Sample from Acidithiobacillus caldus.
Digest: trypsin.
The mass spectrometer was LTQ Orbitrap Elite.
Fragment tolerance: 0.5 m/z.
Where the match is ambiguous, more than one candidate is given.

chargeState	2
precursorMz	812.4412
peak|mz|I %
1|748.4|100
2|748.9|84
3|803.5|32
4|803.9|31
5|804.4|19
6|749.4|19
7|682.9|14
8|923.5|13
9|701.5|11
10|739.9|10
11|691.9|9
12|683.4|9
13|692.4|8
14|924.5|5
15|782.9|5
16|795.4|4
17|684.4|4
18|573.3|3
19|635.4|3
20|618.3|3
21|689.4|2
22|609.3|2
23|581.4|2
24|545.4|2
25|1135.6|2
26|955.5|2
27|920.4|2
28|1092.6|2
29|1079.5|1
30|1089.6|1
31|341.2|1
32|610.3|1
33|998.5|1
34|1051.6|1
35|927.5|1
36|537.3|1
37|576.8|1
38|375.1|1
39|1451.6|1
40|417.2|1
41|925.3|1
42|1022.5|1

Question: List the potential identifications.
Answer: VLQMHANERREIK
Conf.: 99%

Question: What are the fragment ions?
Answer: y4+ at 545.4, a5+ at 581.4, b5+ at 609.3, b10++ at 618.3, b11++ at 682.9, y5+ at 701.5, b12++ at 739.9, prec-H2O++ at 803.5, b8+ at 923.5, b8+ M+1 at 924.5

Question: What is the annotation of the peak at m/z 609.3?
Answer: At m/z 609.3: b5+, corresponding to the first 5 residues (VLQMH), charge 1+.